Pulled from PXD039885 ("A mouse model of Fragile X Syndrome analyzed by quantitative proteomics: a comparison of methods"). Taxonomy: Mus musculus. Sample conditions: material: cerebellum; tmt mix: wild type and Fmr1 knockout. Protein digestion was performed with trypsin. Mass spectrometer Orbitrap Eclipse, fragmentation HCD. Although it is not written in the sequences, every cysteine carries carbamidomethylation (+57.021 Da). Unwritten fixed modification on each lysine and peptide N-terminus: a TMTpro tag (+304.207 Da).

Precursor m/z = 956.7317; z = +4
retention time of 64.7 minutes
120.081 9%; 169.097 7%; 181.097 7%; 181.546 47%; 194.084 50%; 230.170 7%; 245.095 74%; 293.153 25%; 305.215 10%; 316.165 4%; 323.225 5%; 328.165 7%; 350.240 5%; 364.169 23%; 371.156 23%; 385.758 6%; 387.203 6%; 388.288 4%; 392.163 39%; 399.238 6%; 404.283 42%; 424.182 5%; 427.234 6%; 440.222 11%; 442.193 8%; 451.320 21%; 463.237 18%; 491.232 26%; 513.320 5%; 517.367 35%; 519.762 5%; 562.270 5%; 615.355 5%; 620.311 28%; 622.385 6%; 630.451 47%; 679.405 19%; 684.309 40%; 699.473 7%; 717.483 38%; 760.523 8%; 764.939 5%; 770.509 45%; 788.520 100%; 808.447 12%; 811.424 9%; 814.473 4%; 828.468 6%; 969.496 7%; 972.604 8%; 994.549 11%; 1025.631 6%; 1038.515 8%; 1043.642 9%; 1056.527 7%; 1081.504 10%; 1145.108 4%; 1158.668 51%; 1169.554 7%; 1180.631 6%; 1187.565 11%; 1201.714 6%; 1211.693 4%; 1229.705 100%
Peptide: ASYGQSASMPAFAGAMSLAGAQGNLWSVEGGNK (strong)
PTMs: only the fixed ones
Precursor mass error: +0.6 ppm
Backbone bonds with an ion: 10 of 32
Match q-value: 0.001
Species: Mus musculus
Peak labels:
120.081 9% <imm. F>; 169.097 7% <?>; 181.097 7% <?>; 181.546 47% <?>; 194.084 50% <?>; 230.170 7% <?>; 245.095 74% <?>; 293.153 25% <?>; 305.215 10% <intact tag>; 316.165 4% <?>; 323.225 5% <?>; 328.165 7% <?>; 350.240 5% <?>; 364.169 23% <?>; 371.156 23% <?>; 385.758 6% <?>; 387.203 6% <?>; 388.288 4% <?>; 392.163 39% <?>; 399.238 6% <?>; 404.283 42% <?>; 424.182 5% <?>; 427.234 6% <?>; 440.222 11% <?>; 442.193 8% <?>; 451.320 21% <y1>; 463.237 18% <?>; 491.232 26% <?>; 513.320 5% <?>; 517.367 35% <?>; 519.762 5% <?>; 562.270 5% <?>; 615.355 5% <?>; 620.311 28% <?>; 622.385 6% <y3>; 630.451 47% <?>; 679.405 19% <y4>; 684.309 40% <?>; 699.473 7% <?>; 717.483 38% <?>; 760.523 8% <?>; 764.939 5% <?>; 770.509 45% <?>; 788.520 100% <?>; 808.447 12% <y5>; 811.424 9% <b5>; 814.473 4% <?>; 828.468 6% <?>; 969.496 7% <b7>; 972.604 8% <?>; 994.549 11% <y7>; 1025.631 6% <?>; 1038.515 8% <b8-H2O>; 1043.642 9% <?>; 1056.527 7% <b8>; 1081.504 10% <?>; 1145.108 4% <?>; 1158.668 51% <?>; 1169.554 7% <b9-H2O>; 1180.631 6% <y8>; 1187.565 11% <b9>; 1201.714 6% <?>; 1211.693 4% <?>; 1229.705 100% <?>